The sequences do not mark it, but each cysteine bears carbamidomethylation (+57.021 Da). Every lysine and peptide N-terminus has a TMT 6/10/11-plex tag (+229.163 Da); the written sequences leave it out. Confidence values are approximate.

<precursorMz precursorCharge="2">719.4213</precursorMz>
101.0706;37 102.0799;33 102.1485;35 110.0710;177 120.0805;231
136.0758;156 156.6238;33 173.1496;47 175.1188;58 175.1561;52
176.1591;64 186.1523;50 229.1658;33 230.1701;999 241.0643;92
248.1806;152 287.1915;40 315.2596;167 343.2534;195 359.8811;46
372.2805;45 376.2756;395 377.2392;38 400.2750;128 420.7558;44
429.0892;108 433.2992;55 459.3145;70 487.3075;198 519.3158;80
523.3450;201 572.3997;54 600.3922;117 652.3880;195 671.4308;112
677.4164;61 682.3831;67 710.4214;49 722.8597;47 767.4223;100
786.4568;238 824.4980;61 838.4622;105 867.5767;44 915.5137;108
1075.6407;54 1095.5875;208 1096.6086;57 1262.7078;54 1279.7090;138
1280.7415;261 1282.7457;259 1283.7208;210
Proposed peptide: LGSLADEFK, 99%
Error: -0.0 ppm; Explained intensity: 56%; Bond coverage: 8 of 8; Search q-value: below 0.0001; Measured neutral mass: 1436.828 Da
Marked peaks:
m/z 120.0805: imm. F
m/z 230.1701: cleaved tag
m/z 315.2596: a1
m/z 343.2534: b1
m/z 372.2805: a2
m/z 376.2756: y1
m/z 400.2750: b2
m/z 459.3145: a3
m/z 487.3075: b3
m/z 523.3450: y2
m/z 572.3997: a4
m/z 600.3922: b4
m/z 652.3880: y3
m/z 671.4308: b5
m/z 710.4214: prec-H2O^2
m/z 767.4223: y4
m/z 786.4568: b6
m/z 1095.5875: y8

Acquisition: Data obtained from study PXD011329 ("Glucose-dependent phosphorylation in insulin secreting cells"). The sample originates from Rattus norvegicus. Digestion of the proteins employed trypsin. MS instrument: LTQ Orbitrap Elite.